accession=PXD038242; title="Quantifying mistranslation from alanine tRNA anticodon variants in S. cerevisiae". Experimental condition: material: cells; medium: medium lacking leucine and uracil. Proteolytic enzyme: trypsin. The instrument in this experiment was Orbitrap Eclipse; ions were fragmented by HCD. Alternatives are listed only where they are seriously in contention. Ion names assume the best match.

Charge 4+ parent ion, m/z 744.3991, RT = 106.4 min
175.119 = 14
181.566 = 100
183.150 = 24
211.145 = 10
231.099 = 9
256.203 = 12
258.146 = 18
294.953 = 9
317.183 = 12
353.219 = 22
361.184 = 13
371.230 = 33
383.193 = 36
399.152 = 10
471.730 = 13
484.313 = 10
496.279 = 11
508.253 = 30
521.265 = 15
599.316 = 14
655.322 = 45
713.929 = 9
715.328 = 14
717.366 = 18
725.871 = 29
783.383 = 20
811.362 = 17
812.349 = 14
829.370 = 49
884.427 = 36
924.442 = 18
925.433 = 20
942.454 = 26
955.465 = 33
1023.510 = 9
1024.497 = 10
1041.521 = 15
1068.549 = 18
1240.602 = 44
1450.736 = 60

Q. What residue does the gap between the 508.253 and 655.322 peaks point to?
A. Observed difference: 147.069. Matching residue: phenylalanine (F). Residue mass: 147.068.

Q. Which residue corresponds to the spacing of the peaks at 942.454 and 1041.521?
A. The observed gap, 99.067, agrees with the residue mass of valine (V), 99.068.

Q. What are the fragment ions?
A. y1 175.119 | y3 361.184 | y4 508.253 | y5 655.322 | y6 783.383 | y7 884.427 | y8 955.465 | y9 1068.549 | y11 1240.602 | y13 1450.736 | y13^2+ 725.871 | b7 715.328 | b8 829.370 | b9 942.454 | b10 1041.521 | b8-18 811.362 | b8-17 812.349 | b9-18 924.442 | b9-17 925.433 | b10-18 1023.510 | b10-17 1024.497 | int LP-28 183.150 | int LP 211.145 | int ET 231.099 | int SK[Acetyl] 258.146 | int LSK[Acetyl]-18 353.219 | int LSK[Acetyl] 371.230 | int PIGD 383.193 | int LSK[Acetyl]L 484.313 | int PIGDL 496.279

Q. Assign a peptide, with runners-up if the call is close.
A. QVEETGANIVLSK[Acetyl]LPIGDLATQFFADR (confidence 0.99)

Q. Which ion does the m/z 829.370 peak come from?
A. m/z 829.370 is labelled b8, which refers to the first 8 residues (QVEETGAN), charge 1+.

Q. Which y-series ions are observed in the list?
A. y1, y3, y4, y5, y6, y7, y8, y9, y11 and y13.

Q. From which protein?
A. T-complex protein 1 subunit eta (CCT7, P42943), residues 284 to 310.

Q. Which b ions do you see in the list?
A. b7, b8, b9 and b10.